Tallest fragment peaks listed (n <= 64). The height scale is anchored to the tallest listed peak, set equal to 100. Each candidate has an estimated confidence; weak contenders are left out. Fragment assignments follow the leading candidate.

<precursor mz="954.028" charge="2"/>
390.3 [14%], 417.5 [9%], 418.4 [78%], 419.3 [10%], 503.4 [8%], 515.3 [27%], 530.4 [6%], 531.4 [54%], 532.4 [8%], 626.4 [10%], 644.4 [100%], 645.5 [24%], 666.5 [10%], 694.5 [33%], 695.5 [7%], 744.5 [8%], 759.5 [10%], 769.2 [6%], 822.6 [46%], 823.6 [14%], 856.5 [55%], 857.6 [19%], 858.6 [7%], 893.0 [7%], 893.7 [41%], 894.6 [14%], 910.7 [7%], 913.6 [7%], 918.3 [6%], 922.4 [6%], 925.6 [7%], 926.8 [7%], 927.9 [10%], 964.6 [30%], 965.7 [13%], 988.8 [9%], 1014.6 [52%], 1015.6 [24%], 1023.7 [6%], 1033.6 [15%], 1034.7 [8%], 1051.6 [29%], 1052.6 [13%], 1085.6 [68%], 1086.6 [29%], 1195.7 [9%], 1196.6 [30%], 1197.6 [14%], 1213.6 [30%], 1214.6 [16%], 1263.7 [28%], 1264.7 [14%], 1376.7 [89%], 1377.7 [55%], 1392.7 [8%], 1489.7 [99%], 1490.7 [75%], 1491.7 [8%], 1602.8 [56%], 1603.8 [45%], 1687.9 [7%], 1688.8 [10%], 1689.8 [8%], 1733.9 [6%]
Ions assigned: a1 at 390.3; b1 at 418.4; b1 isotope at 419.3; a2 at 503.4; y5 at 515.3; b2 at 531.4; b2 isotope at 532.4; y6-H2O at 626.4; y6 at 644.4; y6 isotope at 645.5; a3 at 666.5; b3 at 694.5; b3 isotope at 695.5; y7 at 759.5; b4 at 822.6; b4 isotope at 823.6; y8 at 856.5; y8 isotope at 857.6; b5 at 893.7; b5 isotope at 894.6; y9-H2O at 925.6; b6 at 964.6; b6 isotope at 965.7; y10 at 1014.6; y10 isotope at 1015.6; a7 at 1023.7; b7-H2O at 1033.6; b7 at 1051.6; b7 isotope at 1052.6; y11 at 1085.6; y11 isotope at 1086.6; y12-H2O at 1195.7; y12-NH3 at 1196.6; y12-NH3 isotope at 1197.6; y12 at 1213.6; y12 isotope at 1214.6; b9 at 1263.7; b9 isotope at 1264.7; y13 at 1376.7; y13 isotope at 1377.7; b10 at 1392.7; y14 at 1489.7; y14 isotope at 1490.7
Suggested sequence: [iTRAQ8plex]-IIYQAASPDEGALVR 99%
PTMs: an iTRAQ 8-plex tag on the N-terminus
Molecular formula: C78[13C]7H139N22[15N]O26
Share of listed intensity explained: 84%
Cleavages seen: 10 of 14
Precursor neutral mass: 1906.041 Da

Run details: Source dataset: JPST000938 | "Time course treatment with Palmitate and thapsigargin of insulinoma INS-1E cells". Organism of origin: Rattus rattus. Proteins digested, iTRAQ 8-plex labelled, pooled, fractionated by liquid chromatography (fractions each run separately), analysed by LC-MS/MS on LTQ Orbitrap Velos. Conditions of this sample: material: INS-1E insulinoma cells; strain: INS-1E. The proteins were cleaved with trypsin. Data were collected with CID fragmentation on LTQ Orbitrap Velos. Low-resolution MS/MS; allow 0.5 m/z on fragment masses.